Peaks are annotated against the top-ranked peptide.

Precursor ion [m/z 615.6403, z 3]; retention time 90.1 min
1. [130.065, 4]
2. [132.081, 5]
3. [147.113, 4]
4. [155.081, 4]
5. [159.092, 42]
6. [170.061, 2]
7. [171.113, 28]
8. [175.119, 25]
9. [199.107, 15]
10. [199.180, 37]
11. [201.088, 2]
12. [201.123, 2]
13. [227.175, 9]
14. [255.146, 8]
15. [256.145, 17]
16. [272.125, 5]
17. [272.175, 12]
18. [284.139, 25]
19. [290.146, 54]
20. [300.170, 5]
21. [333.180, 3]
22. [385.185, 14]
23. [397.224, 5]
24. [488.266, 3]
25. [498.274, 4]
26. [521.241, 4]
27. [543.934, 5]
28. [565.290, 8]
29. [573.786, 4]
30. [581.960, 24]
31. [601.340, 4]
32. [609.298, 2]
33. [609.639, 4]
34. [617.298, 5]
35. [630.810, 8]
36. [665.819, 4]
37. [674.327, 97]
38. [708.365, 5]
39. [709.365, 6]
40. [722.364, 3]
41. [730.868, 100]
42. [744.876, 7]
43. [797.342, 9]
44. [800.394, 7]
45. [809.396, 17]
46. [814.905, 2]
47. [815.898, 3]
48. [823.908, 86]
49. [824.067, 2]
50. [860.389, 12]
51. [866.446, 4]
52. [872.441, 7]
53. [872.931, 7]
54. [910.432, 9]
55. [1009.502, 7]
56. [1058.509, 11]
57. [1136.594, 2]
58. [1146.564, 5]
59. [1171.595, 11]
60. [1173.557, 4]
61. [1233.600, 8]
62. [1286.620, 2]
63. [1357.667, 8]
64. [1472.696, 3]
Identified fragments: {"175.119": "y1", "290.146": "y2", "860.389": "y8", "565.290": "y10++", "630.810": "y11++", "674.327": "y12++", "730.868": "y13++", "823.908": "y14++", "872.441": "y15++", "581.960": "y15+++", "199.107": "b2", "385.185": "b3", "498.274": "b4", "665.819": "y12-NH3++", "814.905": "y14-H2O++", "171.113": "a2", "609.639": "precursor-H2O+++", "155.081": "internal GP", "201.123": "internal LS", "256.145": "internal PW-CO", "272.175": "internal WL-CO", "284.139": "internal PW", "300.170": "internal WL", "397.224": "internal PWL", "488.266": "internal SMLR", "159.092": "W immonium"}
Peptide matches:
- TPWLSMLRPFGPGDDR [0.99]
Modifications: none; Chemical formula: C83H125N23O23S; Calculated mass: 1843.9039 Da; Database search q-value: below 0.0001; Protein match: ABC transporter related protein (Pden_2982, A1B6C1); Protein positions: 101-116; Species: Paracoccus denitrificans; Neutral mass: 1843.899 Da; Order not fixed by the main ion series: L7-R8, P9-D14
Probably mixed in: LIEAALSHVIFEGMGEK, 3+, precursor 615.32. Ions: y1 147.113, b2 227.175, y5 521.241, y8 910.432, y9 1009.502, y10 1146.564, y11 1233.600

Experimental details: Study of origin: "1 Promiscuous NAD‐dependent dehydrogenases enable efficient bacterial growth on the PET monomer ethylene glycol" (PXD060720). Sample origin: Paracoccus denitrificans SD1. The sample: material: cells. Enzymatic digestion was performed using trypsin. Peptides were fragmented with HCD and the spectra were recorded on Orbitrap Exploris 480.